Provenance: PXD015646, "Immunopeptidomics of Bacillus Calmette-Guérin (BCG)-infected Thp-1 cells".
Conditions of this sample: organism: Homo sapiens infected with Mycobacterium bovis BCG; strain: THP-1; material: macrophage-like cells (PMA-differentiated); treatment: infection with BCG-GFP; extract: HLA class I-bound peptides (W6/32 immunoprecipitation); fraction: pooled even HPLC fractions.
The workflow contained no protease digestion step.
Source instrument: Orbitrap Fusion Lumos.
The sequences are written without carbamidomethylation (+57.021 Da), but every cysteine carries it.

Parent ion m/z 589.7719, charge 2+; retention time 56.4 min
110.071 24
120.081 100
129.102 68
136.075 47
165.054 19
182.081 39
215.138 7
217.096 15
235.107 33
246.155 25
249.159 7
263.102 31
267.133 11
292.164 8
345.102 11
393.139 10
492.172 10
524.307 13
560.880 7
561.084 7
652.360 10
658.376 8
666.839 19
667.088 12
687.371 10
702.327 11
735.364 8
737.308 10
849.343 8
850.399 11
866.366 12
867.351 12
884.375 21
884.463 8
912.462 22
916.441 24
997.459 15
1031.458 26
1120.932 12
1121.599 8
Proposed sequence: FDNDYKTLY
ID confidence: near certain
Mods: none
Intensity explained: 56%
Backbone bonds with an ion: 6 of 8
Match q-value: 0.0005
Source protein: Isoleucine--tRNA ligase, cytoplasmic (IARS1, P41252)
Residues: 144-152
Measured neutral mass: 1177.529 Da
Residues whose order the peaks leave open: N3-D4, K6-T7
Labelled peaks:
* 120.081 = F immonium
* 136.075 = Y immonium
* 182.081 = y1
* 215.138 = internal TL
* 235.107 = a2
* 263.102 = b2
* 292.164 = internal YK
* 345.102 = internal DND
* 393.139 = internal NDY
* 492.172 = b4
* 524.307 = y4
* 687.371 = y5
* 866.366 = b7-18
* 867.351 = b7-17
* 884.375 = b7
* 916.441 = y7
* 997.459 = b8
* 1031.458 = y8